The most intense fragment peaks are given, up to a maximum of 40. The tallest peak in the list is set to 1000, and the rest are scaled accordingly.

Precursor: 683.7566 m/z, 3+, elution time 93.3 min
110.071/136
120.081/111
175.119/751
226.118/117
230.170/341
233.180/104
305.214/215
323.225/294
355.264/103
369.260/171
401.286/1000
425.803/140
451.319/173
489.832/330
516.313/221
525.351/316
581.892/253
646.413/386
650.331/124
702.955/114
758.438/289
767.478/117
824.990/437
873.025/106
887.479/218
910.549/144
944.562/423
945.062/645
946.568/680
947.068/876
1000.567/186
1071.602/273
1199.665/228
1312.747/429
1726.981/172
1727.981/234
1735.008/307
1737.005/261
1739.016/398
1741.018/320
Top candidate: (tmtpro)-K(tmtpro)IQAIELEDLLR (99%)
Elemental formula: C80[13C]14H163N19[15N]4O26; Mass error: -0.5 ppm; Backbone bonds with an ion: 10 of 11; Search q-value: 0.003; Species: Homo sapiens; Observed mass: 2048.248 Da; Termini: one end was not made by the enzyme; Stretches of unproven order: none
Identified fragments: {"175.119": "y1", "305.214": "cleaved tag", "369.260": "b1^2", "401.286": "y3", "425.803": "b2^2", "489.832": "b3^2", "516.313": "y4", "525.351": "b4^2", "581.892": "b5^2", "646.413": "b6^2", "702.955": "b7^2", "758.438": "y6", "767.478": "b8^2", "824.990": "b9^2", "873.025": "b10-17^2", "887.479": "y7", "1000.567": "y8", "1071.602": "y9", "1199.665": "y10", "1312.747": "y11"}

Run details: Organism(s): Homo sapiens. The digest was prepared with trypsin. The mass spectrometer used was Orbitrap Exploris 480, with HCD as the fragmentation method.